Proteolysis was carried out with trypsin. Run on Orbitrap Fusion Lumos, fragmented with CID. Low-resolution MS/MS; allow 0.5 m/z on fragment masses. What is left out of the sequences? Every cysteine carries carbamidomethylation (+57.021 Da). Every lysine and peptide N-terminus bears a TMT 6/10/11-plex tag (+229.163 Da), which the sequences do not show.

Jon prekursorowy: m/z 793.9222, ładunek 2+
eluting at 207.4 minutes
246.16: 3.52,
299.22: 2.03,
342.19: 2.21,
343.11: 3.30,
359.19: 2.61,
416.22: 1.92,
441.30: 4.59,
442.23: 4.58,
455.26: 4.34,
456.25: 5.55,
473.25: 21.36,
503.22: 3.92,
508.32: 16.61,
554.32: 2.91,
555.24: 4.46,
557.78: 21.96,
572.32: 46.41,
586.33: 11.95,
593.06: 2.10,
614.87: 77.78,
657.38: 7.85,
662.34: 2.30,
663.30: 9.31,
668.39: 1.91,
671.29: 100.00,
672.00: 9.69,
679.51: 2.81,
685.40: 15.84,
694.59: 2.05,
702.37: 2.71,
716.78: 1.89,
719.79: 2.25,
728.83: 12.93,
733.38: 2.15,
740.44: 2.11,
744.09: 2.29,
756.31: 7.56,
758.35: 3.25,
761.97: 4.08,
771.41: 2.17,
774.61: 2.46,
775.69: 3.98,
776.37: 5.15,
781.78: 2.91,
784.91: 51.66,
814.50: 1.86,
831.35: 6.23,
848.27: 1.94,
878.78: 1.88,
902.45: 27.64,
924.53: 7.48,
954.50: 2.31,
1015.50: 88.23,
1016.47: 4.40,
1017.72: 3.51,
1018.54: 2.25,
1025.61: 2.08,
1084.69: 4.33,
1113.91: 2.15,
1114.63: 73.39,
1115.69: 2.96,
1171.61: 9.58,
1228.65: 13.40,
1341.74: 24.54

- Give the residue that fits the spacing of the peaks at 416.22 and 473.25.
  Measured gap 57.03 versus residue mass 57.02: a match to glycine (G).

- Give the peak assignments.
  246.16 -> y2+ +NL; 359.19 -> y3+ +I; 416.22 -> y4+ +G; 473.25 -> y5+ +G; 572.32 -> y6+ +V; 685.40 -> y7+ +I; 924.53 -> y10+ +PAA; 1084.69 -> y11+ +C; 503.22 -> b3+ +SGE; 663.30 -> b4+ +C; 831.35 -> b6+ +PA; 902.45 -> b7+ +A; 1015.50 -> b8+ +I; 1114.63 -> b9+ +V; 1171.61 -> b10+ +G; 1228.65 -> b11+ +G; 1341.74 -> b12+ +I; 342.19 -> y3-NH3+; 455.26 -> y5-H2O+; 456.25 -> y5-NH3+; 554.32 -> y6-H2O+; 555.24 -> y6-NH3+; 668.39 -> y7-NH3+; 784.91 -> p-H2O++; 1016.47 -> b8+ 13C; 1115.69 -> b9+ 13C

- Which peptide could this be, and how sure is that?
  * SGECPAAIVGGINL, probability 99%

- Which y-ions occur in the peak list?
  y2, y3, y4, y5, y6, y7, y10 and y11.

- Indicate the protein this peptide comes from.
  Fatty acid synthase (Fasn, P12785), residues 177 to 190.